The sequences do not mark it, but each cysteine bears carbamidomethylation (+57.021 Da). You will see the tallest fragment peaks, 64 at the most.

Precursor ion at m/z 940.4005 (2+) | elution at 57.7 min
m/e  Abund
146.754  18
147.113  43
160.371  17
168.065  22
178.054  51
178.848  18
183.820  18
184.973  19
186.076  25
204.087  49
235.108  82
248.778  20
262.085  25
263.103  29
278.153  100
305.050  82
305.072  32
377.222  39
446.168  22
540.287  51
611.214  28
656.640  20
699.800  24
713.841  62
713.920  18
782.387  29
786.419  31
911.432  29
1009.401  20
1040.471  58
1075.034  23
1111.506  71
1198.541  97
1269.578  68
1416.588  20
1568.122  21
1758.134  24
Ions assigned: 147.11 [y1]; 278.15 [y2]; 377.22 [y3]; 540.29 [y4]; 782.39 [y6]; 911.43 [y7]; 1040.47 [y8]; 1111.51 [y9]; 1198.54 [y10]; 1269.58 [y11]; 263.10 [b2]; 611.21 [b5]; 699.80 [y12-18^2]; 446.17 [b4-18]; 235.11 [a2]; 262.09 [int(NM(+15.99))]
Best hit: DFSNM(+15.99)ASAEENQYVMK
Conf.: 99%
Mods: oxidation on M5
Calculated monoisotopic mass: 1878.7764 Da
Precursor mass error: +5.3 ppm
Intensity explained: 57%
Bond coverage: 11 of 15
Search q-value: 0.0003
Protein match: Neuroserpin (Serpini1, O35684)
Organism: Mus musculus
Measured neutral mass: 1878.786 Da

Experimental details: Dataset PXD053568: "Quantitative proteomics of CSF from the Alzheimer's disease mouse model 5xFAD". The sample derives from Mus musculus. The sample: material: cerebrospinal fluid. The digest was prepared with trypsin. The spectra come from Q Exactive HF, and fragmentation was by HCD.